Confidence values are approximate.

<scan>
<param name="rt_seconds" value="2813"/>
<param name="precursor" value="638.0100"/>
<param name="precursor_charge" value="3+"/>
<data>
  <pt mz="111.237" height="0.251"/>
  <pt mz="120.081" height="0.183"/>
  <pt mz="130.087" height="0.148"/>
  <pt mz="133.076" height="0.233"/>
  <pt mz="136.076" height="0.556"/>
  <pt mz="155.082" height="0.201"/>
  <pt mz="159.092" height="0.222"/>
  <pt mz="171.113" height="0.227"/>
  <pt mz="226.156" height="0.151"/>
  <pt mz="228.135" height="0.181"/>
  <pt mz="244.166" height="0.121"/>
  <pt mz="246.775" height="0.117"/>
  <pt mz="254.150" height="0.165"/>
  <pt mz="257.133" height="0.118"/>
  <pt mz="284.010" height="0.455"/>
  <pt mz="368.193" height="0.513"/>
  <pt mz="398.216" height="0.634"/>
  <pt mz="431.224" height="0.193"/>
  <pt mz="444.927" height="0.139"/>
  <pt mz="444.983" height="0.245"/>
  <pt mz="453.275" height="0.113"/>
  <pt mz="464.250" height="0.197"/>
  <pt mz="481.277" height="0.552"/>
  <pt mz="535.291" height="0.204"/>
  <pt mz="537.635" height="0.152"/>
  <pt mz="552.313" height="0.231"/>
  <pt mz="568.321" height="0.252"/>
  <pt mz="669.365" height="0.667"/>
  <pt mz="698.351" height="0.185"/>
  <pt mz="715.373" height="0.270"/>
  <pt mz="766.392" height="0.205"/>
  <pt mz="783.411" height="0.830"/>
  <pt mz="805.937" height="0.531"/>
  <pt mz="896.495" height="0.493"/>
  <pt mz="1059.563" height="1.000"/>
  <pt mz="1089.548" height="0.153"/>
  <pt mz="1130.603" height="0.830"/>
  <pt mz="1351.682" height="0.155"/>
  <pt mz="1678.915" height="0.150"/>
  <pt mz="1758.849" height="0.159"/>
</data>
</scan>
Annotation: y4 (398.216), y6 (568.321), y7 (669.365), y8 (783.411), y9 (896.495), y10 (1059.563), y11 (1130.603), y16++ (805.937), b2 (171.113), y1-NH3 (130.087), y8-NH3 (766.392), int(PG) (155.082), int(NI) (228.135), int(PGV) (254.150), int(PGVN) (368.193), int(PGVNI) (481.277), int(PGVNIA) (552.313), imm. Y (136.076)
ID: LGMPGVNIAYLNTGIGGHK - 0.99
Modified residues: none
Elemental formula: C85H138N24O24S
Calculated monoisotopic mass: 1911.0037 Da
Mass error: +2.4 ppm
Residues the ladder does not order: L1-G2, P4-I8, G14-I15, G16-K19

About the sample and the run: Material from Homo sapiens was analysed. Fragmentation: HCD.